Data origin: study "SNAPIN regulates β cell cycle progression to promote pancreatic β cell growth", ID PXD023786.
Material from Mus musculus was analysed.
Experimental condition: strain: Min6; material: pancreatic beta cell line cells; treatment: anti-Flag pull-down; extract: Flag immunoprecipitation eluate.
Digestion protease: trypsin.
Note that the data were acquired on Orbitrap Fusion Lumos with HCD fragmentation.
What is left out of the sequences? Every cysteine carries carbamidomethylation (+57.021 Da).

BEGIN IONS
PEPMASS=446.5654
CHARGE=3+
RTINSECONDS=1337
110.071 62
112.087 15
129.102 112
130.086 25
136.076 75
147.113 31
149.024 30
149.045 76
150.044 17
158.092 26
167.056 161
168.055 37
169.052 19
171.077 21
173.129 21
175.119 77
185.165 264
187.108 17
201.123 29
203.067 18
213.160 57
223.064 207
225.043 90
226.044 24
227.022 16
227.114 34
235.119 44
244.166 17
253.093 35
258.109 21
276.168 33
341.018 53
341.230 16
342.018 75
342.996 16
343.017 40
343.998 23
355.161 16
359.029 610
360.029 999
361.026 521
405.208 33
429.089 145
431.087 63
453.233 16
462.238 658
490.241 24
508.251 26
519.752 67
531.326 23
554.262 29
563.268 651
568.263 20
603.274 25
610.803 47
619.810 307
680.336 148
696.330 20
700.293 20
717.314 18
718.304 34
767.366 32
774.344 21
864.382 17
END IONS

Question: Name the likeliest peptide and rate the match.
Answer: VLSDSRPASYSR
ID confidence: high

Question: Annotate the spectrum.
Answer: 112.087: immonium R-NH3; 136.076: immonium Y; 158.092: y1-NH3; 175.119: y1; 185.165: a2; 213.160: b2; 405.208: b8-NH3++; 453.233: y8-H2O++; 462.238: y8++; 519.752: y9++; 554.262: y10-H2O++; 563.268: y10++; 610.803: y11-H2O++; 619.810: y11++; 680.336: y6

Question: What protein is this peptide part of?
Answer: Coronin-1B (Coro1b, Q9WUM3), residues 411 to 422.

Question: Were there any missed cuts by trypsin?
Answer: Count: 0.

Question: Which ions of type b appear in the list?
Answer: b2.

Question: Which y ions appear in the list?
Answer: y1, y6, y8, y9, y10 and y11.